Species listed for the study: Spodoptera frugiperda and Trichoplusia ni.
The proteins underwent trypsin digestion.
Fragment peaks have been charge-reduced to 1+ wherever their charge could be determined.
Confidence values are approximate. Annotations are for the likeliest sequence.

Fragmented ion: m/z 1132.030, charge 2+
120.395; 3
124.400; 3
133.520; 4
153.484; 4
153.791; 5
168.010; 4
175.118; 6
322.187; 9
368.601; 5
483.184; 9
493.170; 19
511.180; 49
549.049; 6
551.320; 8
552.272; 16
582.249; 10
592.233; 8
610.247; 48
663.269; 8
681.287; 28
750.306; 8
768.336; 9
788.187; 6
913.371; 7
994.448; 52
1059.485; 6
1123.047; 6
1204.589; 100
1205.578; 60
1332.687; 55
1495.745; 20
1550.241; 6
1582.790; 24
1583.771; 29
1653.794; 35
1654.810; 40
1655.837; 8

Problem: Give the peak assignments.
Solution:
y10	1204.589
y11	1332.687
y8	994.448
b4	511.180
b5	610.247
y14 M+1	1654.810
y14	1653.794
b6	681.287
y13	1582.790
y12	1495.745
b4-H2O	493.170
y4	552.272
a5	582.249
a4	483.184
y2	322.187
b7-H2O	750.306
b5-H2O	592.233
b6-H2O	663.269
b8-H2O	913.371
b9	1059.485
y1	175.118

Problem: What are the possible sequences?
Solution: EDEHVASYKPIPETDTEFR
Reliability: 99%